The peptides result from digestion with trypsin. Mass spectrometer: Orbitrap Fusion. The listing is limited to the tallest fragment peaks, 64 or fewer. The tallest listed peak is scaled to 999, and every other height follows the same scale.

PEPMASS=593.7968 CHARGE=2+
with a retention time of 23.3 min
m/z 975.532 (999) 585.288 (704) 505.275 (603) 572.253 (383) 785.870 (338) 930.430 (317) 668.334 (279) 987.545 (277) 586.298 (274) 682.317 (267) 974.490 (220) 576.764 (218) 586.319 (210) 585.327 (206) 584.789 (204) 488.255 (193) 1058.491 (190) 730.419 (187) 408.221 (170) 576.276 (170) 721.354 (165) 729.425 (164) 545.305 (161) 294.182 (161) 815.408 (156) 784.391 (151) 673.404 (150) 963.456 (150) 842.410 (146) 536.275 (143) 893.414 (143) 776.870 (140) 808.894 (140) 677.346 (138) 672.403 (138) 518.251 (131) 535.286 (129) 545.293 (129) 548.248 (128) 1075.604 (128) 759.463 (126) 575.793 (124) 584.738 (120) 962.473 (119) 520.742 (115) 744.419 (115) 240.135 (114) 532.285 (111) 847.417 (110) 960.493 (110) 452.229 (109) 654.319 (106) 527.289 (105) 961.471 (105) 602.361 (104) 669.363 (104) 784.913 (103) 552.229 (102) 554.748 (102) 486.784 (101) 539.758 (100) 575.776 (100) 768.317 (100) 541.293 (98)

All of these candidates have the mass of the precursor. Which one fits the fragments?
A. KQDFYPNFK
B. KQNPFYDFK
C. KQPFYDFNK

A
Matched b and y ions: 10 for A, 5 for B and 4 for C.

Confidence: 99%
Explained peaks: 585.29 (prec-NH3^2); 505.28 (y4); 930.43 (y7); 668.33 (y5); 682.32 (b5); 584.79 (prec-H2O^2); 488.26 (y4-NH3); 1058.49 (y8); 408.22 (y3); 294.18 (y2); 815.41 (y6); 893.41 (b7); 520.74 (b8^2); 240.14 (b2-NH3); 654.32 (a5)